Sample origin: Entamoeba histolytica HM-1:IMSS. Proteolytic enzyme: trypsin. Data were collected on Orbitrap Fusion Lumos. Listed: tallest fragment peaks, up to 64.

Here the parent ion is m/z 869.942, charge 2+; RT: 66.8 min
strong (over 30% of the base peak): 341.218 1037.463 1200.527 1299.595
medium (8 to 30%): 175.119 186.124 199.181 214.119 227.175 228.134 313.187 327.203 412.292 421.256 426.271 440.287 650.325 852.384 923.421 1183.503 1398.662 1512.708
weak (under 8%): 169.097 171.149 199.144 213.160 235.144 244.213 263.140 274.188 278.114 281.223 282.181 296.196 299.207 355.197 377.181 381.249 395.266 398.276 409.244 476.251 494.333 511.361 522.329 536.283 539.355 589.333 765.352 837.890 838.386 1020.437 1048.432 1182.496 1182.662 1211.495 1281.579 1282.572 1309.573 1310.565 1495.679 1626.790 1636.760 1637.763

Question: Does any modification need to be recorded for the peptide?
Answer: No.

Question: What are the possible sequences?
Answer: ILNVVYNASDNDFVR - very strong

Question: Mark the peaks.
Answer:
171.149	int(VV-28)
175.119	y1
186.124	int(NV-28)
199.144	int(VV)
199.181	a2
214.119	int(NV)
227.175	b2
228.134	int(LN)
235.144	int(VY-28)
263.140	int(VY)
274.188	y2
278.114	int(YN)
313.187	int(NVV)
327.203	int(LNV)
341.218	b3
377.181	int(VYN)
412.292	a4
421.256	y3
426.271	int(LNVV)
440.287	b4
476.251	int(NVVY)
511.361	a5
522.329	b5-17
536.283	y4
539.355	b5
650.325	y5
765.352	y6
852.384	y7
923.421	y8
1020.437	y9-17
1037.463	y9
1183.503	y10-17
1200.527	y10
1281.579	y11-18
1282.572	y11-17
1299.595	y11
1398.662	y12
1495.679	y13-17
1512.708	y13

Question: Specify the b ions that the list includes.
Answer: b2, b3, b4 and b5.

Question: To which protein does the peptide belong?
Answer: 40S ribosomal protein S8 (EHI_009870, C4M0Q2), residues 78 to 92 (shared; other genes: 2).

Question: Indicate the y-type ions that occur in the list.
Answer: y1, y2, y3, y4, y5, y6, y7, y8, y9, y10, y11, y12 and y13.

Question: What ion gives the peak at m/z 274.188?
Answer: At m/z 274.188: y2, corresponding to the last 2 residues (VR), charge 1+.